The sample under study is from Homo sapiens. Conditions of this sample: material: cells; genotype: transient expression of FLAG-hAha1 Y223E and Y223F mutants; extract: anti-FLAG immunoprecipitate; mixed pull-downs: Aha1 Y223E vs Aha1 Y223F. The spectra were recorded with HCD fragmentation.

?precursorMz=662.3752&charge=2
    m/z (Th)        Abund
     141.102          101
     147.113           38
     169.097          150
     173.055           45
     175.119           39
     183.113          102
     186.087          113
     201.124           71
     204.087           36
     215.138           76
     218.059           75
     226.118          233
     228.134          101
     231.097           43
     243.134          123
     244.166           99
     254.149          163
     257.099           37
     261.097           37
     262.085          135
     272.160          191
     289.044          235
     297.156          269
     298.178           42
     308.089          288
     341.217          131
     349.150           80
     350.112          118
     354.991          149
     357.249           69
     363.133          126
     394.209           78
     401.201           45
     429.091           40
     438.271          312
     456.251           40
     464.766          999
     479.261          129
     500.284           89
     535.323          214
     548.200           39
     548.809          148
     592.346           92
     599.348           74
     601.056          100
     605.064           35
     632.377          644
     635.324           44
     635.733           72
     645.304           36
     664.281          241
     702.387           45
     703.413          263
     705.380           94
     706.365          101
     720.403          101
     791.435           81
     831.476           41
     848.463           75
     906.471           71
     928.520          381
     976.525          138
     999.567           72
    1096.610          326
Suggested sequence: GAVPAPQAPPPPPK
Estimated probability: 99%
Theoretical neutral mass: 1322.7347 Da
Protein: Protein PRRC2A (PRRC2A, P48634)
Position in protein: 688-701
Taxon: Homo sapiens
Neutral mass: 1322.736 Da
Order not fixed by the main ion series: G1-V3
What each peak is:
y9²⁺ 464.766
y6 632.377
y9 928.520
y11 1096.610
y4 438.271
APQ internal 297.156
y7 703.413
PQ internal 226.118
y5 535.323
PA internal 169.097
y11²⁺ 548.809
y3 341.217
b3 228.134
PA-CO internal 141.102
y2 244.166
y10²⁺ 500.284
PAPQ internal 394.209
y10 999.567
y8 831.476
y9-NH3²⁺ 456.251
y1 147.113